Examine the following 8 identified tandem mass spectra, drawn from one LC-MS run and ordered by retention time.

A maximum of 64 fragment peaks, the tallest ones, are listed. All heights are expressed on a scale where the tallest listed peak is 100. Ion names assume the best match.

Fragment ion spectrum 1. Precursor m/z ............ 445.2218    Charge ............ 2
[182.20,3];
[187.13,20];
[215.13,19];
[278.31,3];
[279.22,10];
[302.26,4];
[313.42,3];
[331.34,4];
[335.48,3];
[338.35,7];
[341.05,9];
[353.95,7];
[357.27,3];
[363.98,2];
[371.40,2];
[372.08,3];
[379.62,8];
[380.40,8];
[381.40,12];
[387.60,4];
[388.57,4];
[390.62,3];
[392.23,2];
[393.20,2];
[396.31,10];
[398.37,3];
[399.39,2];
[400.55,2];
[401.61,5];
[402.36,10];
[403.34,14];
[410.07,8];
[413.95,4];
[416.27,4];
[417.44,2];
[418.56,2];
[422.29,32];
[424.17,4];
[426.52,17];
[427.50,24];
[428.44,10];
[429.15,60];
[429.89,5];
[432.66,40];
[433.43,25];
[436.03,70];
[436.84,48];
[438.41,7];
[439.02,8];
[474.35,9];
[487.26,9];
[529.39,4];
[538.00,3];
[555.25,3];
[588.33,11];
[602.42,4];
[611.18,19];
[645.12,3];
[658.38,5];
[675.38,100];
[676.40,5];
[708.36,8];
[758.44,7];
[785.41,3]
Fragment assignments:
- 403.34: y3+
- 474.35: y4+
- 588.33: y5+
- 675.38: y6+
- 215.13: b2+
- 302.26: b3+
- 416.27: b4+
- 487.26: b5+
- 602.42: b6+
- 758.44: b7+
- 658.38: y6-NH3+
- 187.13: a2+
- 436.03: precursor-H2O++
- 676.40: y6+ iso1
Candidates, best first:
#1 DVSNADRL: 0.98
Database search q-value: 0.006

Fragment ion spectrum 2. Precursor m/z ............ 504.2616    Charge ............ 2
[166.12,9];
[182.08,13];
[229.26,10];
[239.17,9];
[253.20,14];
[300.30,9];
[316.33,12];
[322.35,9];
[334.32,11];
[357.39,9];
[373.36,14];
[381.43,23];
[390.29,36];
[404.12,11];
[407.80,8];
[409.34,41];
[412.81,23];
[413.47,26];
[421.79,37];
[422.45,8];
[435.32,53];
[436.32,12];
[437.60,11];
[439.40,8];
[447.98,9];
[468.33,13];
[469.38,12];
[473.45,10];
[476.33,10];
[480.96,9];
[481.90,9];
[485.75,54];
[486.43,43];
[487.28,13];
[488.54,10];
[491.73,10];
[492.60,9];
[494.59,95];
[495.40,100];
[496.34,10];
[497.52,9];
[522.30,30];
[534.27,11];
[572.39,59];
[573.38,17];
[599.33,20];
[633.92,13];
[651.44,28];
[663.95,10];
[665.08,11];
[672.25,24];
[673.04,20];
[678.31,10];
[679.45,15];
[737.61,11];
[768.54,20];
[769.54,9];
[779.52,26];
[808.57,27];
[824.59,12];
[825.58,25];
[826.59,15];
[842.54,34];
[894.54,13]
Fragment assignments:
- 166.12: y1+
- 322.35: y2+
- 409.34: y3+
- 522.30: y4+
- 651.44: y5+
- 779.52: y6+
- 390.29: y6++
- 894.54: y7+
- 447.98: y7++
- 229.26: b2+
- 357.39: b3+
- 486.43: b4+
- 599.33: b5+
- 842.54: b7+
- 421.79: b7++
- 468.33: b4-H2O+
- 824.59: b7-H2O+
- 825.58: b7-NH3+
- 495.40: precursor-H2O++
- 487.28: b4+ iso1
- 826.59: b7-NH3+ iso1
Candidates, best first:
#1 IDQELSRF: 0.99
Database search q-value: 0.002 | Protein: 26S proteasome non-ATPase regulatory subunit 6 (PSMD6, Q15008)

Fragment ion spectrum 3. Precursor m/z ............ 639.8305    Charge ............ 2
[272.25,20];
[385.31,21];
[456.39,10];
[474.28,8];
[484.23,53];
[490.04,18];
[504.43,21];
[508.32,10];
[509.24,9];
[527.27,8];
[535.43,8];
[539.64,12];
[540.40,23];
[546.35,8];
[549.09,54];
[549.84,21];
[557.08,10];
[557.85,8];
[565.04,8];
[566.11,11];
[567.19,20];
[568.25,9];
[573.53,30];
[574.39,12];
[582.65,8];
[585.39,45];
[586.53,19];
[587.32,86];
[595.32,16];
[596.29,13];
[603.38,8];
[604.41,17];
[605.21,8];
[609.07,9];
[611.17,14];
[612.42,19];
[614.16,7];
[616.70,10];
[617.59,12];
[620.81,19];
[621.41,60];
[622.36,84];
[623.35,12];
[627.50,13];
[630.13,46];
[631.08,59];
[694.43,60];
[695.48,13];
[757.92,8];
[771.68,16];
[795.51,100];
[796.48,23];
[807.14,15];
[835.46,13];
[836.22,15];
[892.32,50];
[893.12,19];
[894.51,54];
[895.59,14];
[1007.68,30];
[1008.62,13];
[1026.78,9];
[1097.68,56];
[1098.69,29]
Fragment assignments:
- 694.43: y6+
- 795.51: y7+
- 894.51: y8+
- 1007.68: y9+
- 504.43: y9++
- 582.65: y11++
- 272.25: b3+
- 385.31: b4+
- 484.23: b5+
- 585.39: b6+
- 1097.68: b11+
- 456.39: a5+
- 631.08: precursor-H2O++
- 586.53: b6+ iso1
- 695.48: y6+ iso1
- 796.48: y7+ iso1
- 895.59: y8+ iso1
- 1098.69: b11+ iso1
Candidates, best first:
#1 DGVIVTPSEKAY: 0.99
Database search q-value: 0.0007 | Protein: Interleukin enhancer-binding factor 2 (ILF2, Q12905)

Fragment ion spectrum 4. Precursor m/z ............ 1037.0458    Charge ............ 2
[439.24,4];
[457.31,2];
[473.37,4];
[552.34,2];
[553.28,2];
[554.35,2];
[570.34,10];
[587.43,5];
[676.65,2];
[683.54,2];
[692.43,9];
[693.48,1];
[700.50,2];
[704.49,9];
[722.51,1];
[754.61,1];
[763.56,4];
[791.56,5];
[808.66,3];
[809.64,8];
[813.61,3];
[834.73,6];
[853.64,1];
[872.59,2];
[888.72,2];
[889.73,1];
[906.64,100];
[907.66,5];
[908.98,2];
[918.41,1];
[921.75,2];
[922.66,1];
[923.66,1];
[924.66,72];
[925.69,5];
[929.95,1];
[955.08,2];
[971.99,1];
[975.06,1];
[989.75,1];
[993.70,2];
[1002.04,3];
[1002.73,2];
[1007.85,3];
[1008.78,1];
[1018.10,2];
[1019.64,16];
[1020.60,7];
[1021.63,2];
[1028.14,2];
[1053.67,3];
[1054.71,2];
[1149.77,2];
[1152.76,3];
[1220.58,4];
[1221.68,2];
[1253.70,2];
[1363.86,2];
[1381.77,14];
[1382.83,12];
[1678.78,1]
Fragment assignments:
- 692.43: y7+
- 1220.58: y12+
- 924.66: b9+
- 1053.67: b10+
- 1152.76: b11+
- 1253.70: b12+
- 1381.77: b13+
- 1002.73: y10-H2O+
- 906.64: b9-H2O+
- 693.48: y7+ iso1
- 925.69: b9+ iso1
- 1054.71: b10+ iso1
- 1221.68: y12+ iso1
- 1382.83: b13+ iso1
Candidates, best first:
#1 LQQADVVVAEVTQPSLGVGY: 0.90
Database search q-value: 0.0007 | Protein: 5-hydroxymethyl-dUMP N-hydrolase (DNPH1, O43598)

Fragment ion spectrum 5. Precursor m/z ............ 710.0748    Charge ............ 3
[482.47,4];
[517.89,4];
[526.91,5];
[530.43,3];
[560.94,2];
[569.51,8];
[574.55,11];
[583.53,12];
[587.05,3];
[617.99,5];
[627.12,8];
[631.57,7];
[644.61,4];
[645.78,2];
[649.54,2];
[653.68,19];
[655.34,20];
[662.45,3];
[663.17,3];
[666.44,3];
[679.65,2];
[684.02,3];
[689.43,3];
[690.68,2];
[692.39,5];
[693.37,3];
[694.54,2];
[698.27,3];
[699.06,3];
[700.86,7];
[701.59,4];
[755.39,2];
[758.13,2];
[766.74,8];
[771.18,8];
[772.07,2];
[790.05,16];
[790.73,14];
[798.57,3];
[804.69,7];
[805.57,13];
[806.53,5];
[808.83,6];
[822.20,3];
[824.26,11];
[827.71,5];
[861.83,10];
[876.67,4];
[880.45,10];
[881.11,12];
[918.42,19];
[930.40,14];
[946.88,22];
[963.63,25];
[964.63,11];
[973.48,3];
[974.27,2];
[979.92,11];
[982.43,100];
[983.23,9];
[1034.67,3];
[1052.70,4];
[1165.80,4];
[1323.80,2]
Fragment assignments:
- 805.57: y8+
- 876.67: y9+
- 963.63: y10+
- 766.74: y15++
- 824.26: y16++
- 880.45: y17++
- 930.40: y18++
- 979.92: y19++
- 1052.70: b10+
- 526.91: b10++
- 1165.80: b11+
- 583.53: b11++
- 627.12: b12++
- 1323.80: b13+
- 662.45: b13++
- 804.69: b16++
- 861.83: b17++
- 918.42: b18++
- 946.88: b19++
- 982.43: b20++
- 655.34: b20+++
- 574.55: b11-H2O++
- 653.68: y19+++ or b13-H2O++
- 806.53: y8+ iso1
- 964.63: y10+ iso1
Candidates, best first:
#1 VAVVIDPTRTISAGKVNLGAF: 0.99
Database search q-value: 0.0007 | Protein: COP9 signalosome complex subunit 5 (COPS5, Q92905)

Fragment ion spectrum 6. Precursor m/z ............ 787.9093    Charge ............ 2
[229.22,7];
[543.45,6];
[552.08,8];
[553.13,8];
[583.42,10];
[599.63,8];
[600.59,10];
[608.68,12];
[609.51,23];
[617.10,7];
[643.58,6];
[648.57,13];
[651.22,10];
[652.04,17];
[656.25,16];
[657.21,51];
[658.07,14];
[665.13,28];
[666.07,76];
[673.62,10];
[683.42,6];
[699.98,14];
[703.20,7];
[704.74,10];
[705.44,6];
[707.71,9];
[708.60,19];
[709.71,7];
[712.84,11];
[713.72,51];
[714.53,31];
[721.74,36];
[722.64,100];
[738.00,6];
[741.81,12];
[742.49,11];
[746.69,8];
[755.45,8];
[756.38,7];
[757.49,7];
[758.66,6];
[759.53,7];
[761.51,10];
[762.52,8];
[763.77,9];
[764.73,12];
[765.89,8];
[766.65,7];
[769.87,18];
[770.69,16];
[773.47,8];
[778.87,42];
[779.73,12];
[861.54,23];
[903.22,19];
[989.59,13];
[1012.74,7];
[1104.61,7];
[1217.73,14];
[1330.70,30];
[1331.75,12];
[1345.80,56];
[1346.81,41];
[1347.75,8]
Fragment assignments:
- 861.54: b8+
- 989.59: b9+
- 1104.61: b10+
- 1217.73: b11+
- 609.51: b11++
- 1330.70: b12+
- 666.07: b12++
- 713.72: y13-H2O++ or b13-H2O++
- 722.64: y13++ or b13++
- 778.87: precursor-H2O++
- 1331.75: b12+ iso1
Candidates, best first:
#1 MGDKSENVQDLLLL: 0.99
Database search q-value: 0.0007 | Protein: Heat shock 70 kDa protein 1A (HSPA1A, P0DMV8)

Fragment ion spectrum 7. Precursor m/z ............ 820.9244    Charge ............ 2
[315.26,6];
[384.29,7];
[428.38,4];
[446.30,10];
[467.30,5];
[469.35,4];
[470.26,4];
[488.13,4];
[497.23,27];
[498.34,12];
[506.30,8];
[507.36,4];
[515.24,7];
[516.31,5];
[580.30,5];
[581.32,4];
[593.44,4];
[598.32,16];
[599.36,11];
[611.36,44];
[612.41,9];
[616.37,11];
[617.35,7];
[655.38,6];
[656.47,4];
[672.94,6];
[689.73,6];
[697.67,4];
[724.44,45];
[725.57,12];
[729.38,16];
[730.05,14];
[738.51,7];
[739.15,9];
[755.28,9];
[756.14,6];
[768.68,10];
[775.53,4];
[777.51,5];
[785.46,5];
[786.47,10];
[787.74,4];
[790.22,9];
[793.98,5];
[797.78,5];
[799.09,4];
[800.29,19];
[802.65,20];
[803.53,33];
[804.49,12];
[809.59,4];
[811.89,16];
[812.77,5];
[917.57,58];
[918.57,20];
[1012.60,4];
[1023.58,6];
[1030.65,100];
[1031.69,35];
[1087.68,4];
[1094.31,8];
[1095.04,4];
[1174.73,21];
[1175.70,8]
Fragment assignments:
- 467.30: y4+
- 611.36: y6+
- 724.44: y7+
- 1023.58: y10+
- 917.57: b8+
- 1030.65: b9+
- 1087.68: b10+
- 1174.73: b11+
- 593.44: y6-H2O+
- 1012.60: b9-H2O+
- 811.89: precursor-H2O++
- 612.41: y6+ iso1
- 725.57: y7+ iso1
- 1031.69: b9+ iso1
- 1175.70: b11+ iso1
Candidates, best first:
#1 VYPEESLVIGSSTLF: 0.90
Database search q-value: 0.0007 | Protein: X-ray repair cross-complementing protein 6 (XRCC6, P12956)

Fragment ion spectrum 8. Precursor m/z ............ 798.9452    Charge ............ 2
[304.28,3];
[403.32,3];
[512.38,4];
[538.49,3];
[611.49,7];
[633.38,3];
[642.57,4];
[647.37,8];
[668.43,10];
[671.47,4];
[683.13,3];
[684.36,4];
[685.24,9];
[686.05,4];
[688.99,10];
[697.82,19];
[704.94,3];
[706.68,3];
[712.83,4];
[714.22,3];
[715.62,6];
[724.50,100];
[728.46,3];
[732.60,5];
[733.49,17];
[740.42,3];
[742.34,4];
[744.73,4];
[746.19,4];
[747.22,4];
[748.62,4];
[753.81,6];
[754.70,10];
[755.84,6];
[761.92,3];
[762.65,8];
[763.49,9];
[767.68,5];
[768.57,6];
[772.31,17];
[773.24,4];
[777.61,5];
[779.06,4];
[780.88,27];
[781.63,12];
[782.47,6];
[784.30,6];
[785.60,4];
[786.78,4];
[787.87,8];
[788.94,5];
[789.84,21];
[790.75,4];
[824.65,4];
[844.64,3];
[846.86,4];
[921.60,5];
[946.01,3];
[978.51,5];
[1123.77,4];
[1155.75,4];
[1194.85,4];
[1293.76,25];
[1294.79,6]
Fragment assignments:
- 304.28: y3+
- 403.32: y4+
- 1155.75: y12+
- 824.65: b9+
- 1123.77: b12+
- 1293.76: b14+
- 921.60: b10-H2O+
- 789.84: precursor-H2O++
- 1294.79: b14+ iso1
Candidates, best first:
#1 LAGEAPTLADLAAVTAL: 0.90
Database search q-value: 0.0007 | Protein: Valine--tRNA ligase (VARS1, P26640)

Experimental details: Sample organism: Homo sapiens. The sample: strain: Expi293F; material: purified protein from PI-PLC-released cell supernatant; genotype: transient expression of HA-NTNG2; extract: HA affinity purification, in-gel chymotrypsin digest. Protein digestion was performed with chymotrypsin. The spectra were recorded on LTQ Orbitrap Velos. Low-resolution MS/MS; allow 0.5 m/z on fragment masses.